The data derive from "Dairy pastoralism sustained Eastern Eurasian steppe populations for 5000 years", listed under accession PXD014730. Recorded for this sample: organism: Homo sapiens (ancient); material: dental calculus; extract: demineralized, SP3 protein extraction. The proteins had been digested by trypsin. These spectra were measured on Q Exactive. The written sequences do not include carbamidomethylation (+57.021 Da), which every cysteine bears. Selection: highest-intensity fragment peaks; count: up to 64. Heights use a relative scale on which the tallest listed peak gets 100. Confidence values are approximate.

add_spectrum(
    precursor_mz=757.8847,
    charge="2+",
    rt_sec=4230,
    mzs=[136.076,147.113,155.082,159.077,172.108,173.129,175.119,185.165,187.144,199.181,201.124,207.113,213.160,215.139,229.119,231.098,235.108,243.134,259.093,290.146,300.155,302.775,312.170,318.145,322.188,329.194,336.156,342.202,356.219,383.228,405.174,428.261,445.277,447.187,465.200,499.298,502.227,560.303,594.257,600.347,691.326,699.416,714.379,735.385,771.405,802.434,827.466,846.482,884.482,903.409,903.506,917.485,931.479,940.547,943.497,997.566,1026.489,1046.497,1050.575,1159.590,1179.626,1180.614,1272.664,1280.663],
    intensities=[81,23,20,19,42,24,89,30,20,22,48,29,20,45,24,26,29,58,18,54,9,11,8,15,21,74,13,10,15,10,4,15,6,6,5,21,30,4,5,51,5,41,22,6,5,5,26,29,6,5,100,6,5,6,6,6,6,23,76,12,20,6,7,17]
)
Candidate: YATEFGFVTAVPGR
Posterior probability: 99%
Intensity explained: 56%; Observed mass: 1513.755 Da; Stretches of unproven order: Y1-A2, P12-G13
Assigned peaks: y1 at 175.119 | y3 at 329.194 | y4 at 428.261 | y5 at 499.298 | y6 at 600.347 | y7 at 699.416 | y8 at 846.482 | y9 at 903.506 | y10 at 1050.575 | y11 at 1179.626 | y12 at 1280.663 | b2 at 235.108 | b3 at 336.156 | b4 at 465.200 | y3-NH3 at 312.170 | b3-H2O at 318.145 | b4-H2O at 447.187 | b5-H2O at 594.257 | a2 at 207.113 | int. PG at 155.082 | int. VT-CO at 173.129 | int. VT at 201.124 | int. TE at 231.098 | imm. Y at 136.076